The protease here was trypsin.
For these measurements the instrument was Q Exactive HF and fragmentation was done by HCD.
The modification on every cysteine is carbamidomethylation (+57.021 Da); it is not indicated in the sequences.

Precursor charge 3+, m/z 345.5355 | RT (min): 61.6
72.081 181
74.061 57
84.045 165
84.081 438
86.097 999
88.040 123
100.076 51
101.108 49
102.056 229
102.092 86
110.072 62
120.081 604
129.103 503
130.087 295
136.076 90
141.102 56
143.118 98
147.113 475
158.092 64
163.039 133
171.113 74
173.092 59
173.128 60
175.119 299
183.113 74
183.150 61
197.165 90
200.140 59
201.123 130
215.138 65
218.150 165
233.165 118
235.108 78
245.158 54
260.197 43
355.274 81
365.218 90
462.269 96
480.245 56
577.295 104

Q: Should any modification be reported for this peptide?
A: No, there is none to report.

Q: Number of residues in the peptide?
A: 9 residues long.

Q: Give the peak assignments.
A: y1 +K 147.113; y1++ 74.061; y2 +A 218.150; y3 +F 365.218; y3++ 183.113; y4 +D 480.245; b3 +KLI 355.274; y1-H2O 129.103; y1-NH3 130.087; y2-H2O 200.140; y2-NH3 201.123; a1 101.108; imm(E-H2O) 84.045; imm(K-NH3) 84.081; imm(L/I) 86.097; imm(D) 88.040; imm(E) 102.056; imm(F) 120.081

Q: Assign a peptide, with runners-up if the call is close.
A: KLIEADFAK, near certain

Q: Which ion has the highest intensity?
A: The ion at m/z 86.097 is imm(L/I), corresponding to the immonium ion of leucine or isoleucine.

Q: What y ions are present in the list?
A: y1, y2, y3 and y4.

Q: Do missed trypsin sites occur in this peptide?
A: 1; cleavage was missed after K1.